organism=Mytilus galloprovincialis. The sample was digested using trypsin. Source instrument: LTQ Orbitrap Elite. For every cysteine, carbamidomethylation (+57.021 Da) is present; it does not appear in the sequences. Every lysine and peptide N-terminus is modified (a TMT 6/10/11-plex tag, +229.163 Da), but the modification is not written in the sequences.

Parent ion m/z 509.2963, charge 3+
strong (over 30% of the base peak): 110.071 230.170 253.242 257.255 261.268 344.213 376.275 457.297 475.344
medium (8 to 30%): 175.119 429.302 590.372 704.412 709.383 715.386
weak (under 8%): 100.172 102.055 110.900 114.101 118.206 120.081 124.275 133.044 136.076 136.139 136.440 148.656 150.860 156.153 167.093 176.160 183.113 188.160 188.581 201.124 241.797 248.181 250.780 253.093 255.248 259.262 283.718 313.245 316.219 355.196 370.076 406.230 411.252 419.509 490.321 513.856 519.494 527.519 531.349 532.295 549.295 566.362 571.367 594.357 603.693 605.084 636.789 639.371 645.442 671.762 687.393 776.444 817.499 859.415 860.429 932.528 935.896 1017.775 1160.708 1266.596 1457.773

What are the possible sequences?
NLHDLNDVK
Conf.: 99%

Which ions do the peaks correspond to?
imm H (110.071) | cleaved tag (230.170) | internal-HD (253.093) | a1 (316.219) | b1 (344.213) | b4²⁺ (355.196) | y1 (376.275) | a2 (429.302) | b2 (457.297) | y2 (475.344) | a3 (566.362) | y3 (590.372) | b3 (594.357) | y4-NH3 (687.393) | y4 (704.412) | b4 (709.383) | y5 (817.499) | y6 (932.528)

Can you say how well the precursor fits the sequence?
The error is +0.3 ppm, given a calculated m/z of 509.2961.

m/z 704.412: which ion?
mz=704.412; ion=y4; description=the last 4 residues (NDVK), charge 1+